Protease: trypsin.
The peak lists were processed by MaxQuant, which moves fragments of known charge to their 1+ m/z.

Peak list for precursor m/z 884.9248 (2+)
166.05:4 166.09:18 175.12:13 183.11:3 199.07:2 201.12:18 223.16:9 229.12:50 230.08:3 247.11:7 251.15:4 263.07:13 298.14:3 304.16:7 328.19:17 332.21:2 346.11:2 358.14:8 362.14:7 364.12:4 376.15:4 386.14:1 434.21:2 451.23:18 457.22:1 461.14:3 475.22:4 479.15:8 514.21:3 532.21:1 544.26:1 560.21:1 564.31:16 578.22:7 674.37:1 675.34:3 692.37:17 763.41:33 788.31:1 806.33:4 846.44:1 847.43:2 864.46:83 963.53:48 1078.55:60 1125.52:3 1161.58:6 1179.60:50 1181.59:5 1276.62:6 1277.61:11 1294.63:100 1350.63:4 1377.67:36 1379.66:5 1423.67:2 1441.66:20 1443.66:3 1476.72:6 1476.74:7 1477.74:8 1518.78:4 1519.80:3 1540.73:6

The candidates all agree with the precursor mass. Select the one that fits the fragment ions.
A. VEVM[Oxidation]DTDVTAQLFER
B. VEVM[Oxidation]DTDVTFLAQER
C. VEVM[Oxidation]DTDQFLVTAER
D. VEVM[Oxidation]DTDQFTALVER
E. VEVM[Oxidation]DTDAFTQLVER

It is A, VEVM[Oxidation]DTDVTAQLFER. b and y ions with a match: 17 for A, 14 for B, 12 for C, 12 for D and 12 for E.

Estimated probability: 99%
Fragment ions:
m/z 1294.63: y11+
m/z 864.46: y7+
m/z 1078.55: y9+
m/z 229.12: b2+
m/z 1179.60: y10+
m/z 963.53: y8+
m/z 1377.67: y12-CH4SO+
m/z 763.41: y6+
m/z 1441.66: y12+
m/z 201.12: a2+
m/z 451.23: y3+
m/z 692.37: y5+
m/z 328.19: b3+
m/z 564.31: y4+
m/z 175.12: y1+
m/z 263.07: internal-M[Oxidation]D
m/z 1277.61: y11-NH3+
m/z 1477.74: y13-CH4SO+ isotope
m/z 479.15: internal-M[Oxidation]DTD
m/z 358.14: internal-EVM[Oxidation]-H2O
m/z 1476.74: y13-CH4SO+
m/z 362.14: internal-VM[Oxidation]D
m/z 304.16: y2+
m/z 247.11: internal-VM[Oxidation]
m/z 1540.73: y13+
m/z 1276.62: y11-H2O+
m/z 1161.58: y10-H2O+
m/z 364.12: internal-M[Oxidation]DT
m/z 475.22: b4+
m/z 806.33: b7+
m/z 376.15: internal-EVM[Oxidation]
m/z 675.34: y5-NH3+
m/z 847.43: y7-NH3+
m/z 346.11: internal-M[Oxidation]DT-H2O
m/z 434.21: y3-NH3+
m/z 1423.67: y12-H2O+
m/z 788.31: b7-H2O+
m/z 457.22: b4-H2O+
m/z 674.37: y5-H2O+
m/z 846.44: y7-H2O+